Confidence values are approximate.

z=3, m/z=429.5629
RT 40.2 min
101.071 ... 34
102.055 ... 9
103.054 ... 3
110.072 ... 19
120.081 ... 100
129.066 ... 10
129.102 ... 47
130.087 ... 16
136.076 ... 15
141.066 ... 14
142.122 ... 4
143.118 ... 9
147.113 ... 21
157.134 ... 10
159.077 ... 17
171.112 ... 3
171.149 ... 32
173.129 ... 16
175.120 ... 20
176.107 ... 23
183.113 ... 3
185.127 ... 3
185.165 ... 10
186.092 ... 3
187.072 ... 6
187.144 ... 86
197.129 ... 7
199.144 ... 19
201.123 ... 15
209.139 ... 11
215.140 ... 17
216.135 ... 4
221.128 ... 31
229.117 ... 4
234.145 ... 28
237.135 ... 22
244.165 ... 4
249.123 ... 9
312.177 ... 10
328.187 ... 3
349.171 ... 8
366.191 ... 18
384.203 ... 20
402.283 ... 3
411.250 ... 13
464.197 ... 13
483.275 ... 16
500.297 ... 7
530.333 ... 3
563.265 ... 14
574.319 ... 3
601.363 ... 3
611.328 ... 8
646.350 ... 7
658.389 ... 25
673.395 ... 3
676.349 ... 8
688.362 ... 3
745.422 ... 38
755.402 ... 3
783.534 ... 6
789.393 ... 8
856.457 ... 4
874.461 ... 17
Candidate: HVFVQLVDDSK
Confidence: 0.99
PTMs: none
Molecular formula: C58H91N15O18
Calculated monoisotopic mass: 1285.6667 Da
Explained intensity: 42%
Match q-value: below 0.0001
Precursor neutral mass: 1285.667 Da
Order taken from the database: H1-V2
Labelled peaks: 147.11 y1, 234.15 y2, 349.17 y3, 464.20 y4, 563.27 y5, 676.35 y6, 237.14 b2, 384.20 b3, 483.28 b4, 611.33 b5, 129.10 y1-H2O, 130.09 y1-NH3, 216.14 y2-H2O, 366.19 b3-H2O, 209.14 a2, 328.19 internal LVD, 101.07 imm. Q, 110.07 imm. H, 120.08 imm. F
Looks chimeric with: TIVVEVEDRVK, charge 3, m/z 429.58; its peaks: 215.14 b2, 402.28 y3, 646.35 y5, 745.42 y6, 874.46 y7

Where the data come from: Species: Microbacterium sp. Recorded for this sample: strain: HG3. The digesting enzyme was trypsin. The instrument used was Q Exactive HF.